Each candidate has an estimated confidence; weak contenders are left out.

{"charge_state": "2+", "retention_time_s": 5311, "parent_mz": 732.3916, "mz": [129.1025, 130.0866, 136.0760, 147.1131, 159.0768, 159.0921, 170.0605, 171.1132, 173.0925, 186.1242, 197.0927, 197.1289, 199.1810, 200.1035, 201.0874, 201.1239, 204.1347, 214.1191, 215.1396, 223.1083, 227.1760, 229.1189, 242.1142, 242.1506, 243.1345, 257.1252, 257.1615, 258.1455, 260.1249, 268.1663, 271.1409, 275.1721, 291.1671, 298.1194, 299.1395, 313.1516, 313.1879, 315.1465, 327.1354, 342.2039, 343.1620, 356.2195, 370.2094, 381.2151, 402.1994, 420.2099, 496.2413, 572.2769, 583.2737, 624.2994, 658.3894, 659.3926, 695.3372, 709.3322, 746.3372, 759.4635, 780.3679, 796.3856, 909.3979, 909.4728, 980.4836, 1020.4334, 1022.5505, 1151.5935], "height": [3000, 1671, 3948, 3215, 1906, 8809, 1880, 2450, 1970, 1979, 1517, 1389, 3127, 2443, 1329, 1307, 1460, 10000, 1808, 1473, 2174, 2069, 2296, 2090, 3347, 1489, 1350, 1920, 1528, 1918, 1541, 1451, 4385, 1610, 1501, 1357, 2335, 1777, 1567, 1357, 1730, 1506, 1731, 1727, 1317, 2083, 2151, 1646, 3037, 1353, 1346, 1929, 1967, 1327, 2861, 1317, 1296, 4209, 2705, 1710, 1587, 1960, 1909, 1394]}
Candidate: VNVELITAQDFSK
Match probability: 99%
Close rivals: nothing close
Formula: C65H106N16O22 | Theoretical neutral mass: 1462.7668 Da | Precursor error: +1.3 ppm | Bonds covered: 10 of 12 | Measured neutral mass: 1462.769 Da
Fragment annotation: 214.1191: b2, 796.3856: y7, 147.1131: y1, 129.1025: y1-H2O, 313.1879: b3, 496.2413: y4, 186.1242: a2, 695.3372: y6, 1022.5505: y9, 343.1620: internal NVE, 381.2151: y3, 909.4728: y8, 130.0866: y1-NH3, 197.0927: b2-NH3, 356.2195: internal ELI, 1151.5935: y10, 342.2039: internal VEL, 624.2994: y5
Probable second peptide in the scan: AGIWQYYYESGK/2 at m/z 732.85, with 204.1347: y2, 242.1506: b3, 291.1671: y3, 420.2099: y4, 583.2737: y5, 746.3372: y6, 909.3979: y7

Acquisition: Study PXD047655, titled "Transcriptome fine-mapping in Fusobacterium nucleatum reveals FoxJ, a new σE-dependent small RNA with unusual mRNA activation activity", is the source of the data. The specimen is from Fusobacterium nucleatum subsp. nucleatum ATCC 23726. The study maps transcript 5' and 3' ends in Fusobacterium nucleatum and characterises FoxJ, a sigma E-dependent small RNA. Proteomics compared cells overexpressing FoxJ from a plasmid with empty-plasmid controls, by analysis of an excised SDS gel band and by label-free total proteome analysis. The sample: strain: ATCC 23726; material: cells; genome: NZ_CP028109.1. The protein sample was treated with trypsin for digestion. How were the spectra acquired? On Orbitrap Fusion, using HCD.